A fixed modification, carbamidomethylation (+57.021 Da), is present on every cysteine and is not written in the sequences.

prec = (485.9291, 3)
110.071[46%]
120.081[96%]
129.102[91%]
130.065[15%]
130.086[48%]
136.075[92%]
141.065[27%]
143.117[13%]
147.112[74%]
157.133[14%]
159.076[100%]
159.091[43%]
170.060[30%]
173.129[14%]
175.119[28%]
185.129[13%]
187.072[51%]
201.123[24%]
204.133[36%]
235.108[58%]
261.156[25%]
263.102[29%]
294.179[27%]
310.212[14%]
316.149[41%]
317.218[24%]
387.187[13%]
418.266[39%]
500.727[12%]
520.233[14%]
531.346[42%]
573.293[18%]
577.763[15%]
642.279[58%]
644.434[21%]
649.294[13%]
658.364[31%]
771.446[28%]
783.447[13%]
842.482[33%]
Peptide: DFVSEAYLITLGK
How sure: 0.50
Not ruled out: DFVSEAYLLTLGK [0.50]
Neutral mass: 1454.765 Da
Peak identities (best match): 147.11 = y1 +K, 204.13 = y2 +G, 317.22 = y3 +L, 418.27 = y4 +T, 531.35 = y5 +I, 644.43 = y6 +L, 263.10 = b2 +DF, 129.10 = y1-H2O, 130.09 = y1-NH3, 201.12 = y4-NH3(2+), 235.11 = a2, 316.15 = VSE internal, 120.08 = immonium F, 136.08 = immonium Y
Likely co-fragmented peptide: DALSDLALHFLNK [z=3] - 187.07 = b2, 261.16 = y2, 387.19 = b4, 658.36 = y5, 771.45 = y6, 842.48 = y7

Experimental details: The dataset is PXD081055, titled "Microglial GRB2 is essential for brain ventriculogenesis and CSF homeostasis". The sample was sourced from Mus musculus. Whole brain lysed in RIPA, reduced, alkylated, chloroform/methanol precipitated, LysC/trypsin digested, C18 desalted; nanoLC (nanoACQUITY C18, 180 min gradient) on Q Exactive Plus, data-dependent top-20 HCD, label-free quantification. Sample details: material: whole brain; genotype: microglia-specific Grb2 knockout (Cx3cr1-Cre Grb2 fl/fl); health: hydrocephalus. Digestion was done with trypsin. How were the spectra acquired? On Q Exactive Plus, using HCD.